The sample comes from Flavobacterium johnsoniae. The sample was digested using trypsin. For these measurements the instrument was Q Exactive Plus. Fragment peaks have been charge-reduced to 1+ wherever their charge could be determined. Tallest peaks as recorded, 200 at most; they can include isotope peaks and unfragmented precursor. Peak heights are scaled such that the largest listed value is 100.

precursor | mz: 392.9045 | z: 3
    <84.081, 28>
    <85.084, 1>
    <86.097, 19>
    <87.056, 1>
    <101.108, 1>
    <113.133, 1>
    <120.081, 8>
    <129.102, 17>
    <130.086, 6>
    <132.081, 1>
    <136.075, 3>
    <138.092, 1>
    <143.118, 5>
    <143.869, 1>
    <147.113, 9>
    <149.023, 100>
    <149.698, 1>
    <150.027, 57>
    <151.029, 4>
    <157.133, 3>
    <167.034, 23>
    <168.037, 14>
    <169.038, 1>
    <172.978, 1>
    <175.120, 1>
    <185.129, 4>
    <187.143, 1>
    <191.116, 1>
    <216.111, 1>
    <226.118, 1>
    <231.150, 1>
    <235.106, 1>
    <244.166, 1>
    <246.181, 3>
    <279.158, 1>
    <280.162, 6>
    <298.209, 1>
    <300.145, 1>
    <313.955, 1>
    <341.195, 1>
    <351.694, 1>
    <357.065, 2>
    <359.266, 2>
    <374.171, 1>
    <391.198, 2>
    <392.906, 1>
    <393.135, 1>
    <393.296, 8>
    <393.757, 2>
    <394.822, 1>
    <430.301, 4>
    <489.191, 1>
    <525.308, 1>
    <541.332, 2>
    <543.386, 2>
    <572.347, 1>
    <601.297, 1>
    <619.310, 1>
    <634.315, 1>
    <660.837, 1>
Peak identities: 84.081 (K-17 immonium), 86.097 (L/I immonium), 129.102 (y1-18), 147.113 (y1), 120.081 (F immonium), 130.086 (y1-17), 430.301 (y4), 246.181 (y2), 543.386 (y5), 359.266 (y3), 391.198 (b3), 374.171 (b3-17), 634.315 (b5), 101.108 (a1), 392.906 (prec^3), 85.084 (K-17 immonium 13C)
Match: KFDDKLALVK
Confidence: 0.99
Other possibilities: n/a
Modifications: none
Monoisotopic mass: 1175.6914 Da
Error: +0.2 ppm
Cleavages seen: 6 of 9
Measured neutral mass: 1175.692 Da
Order not fixed by the main ion series: K1-D3, D4-K5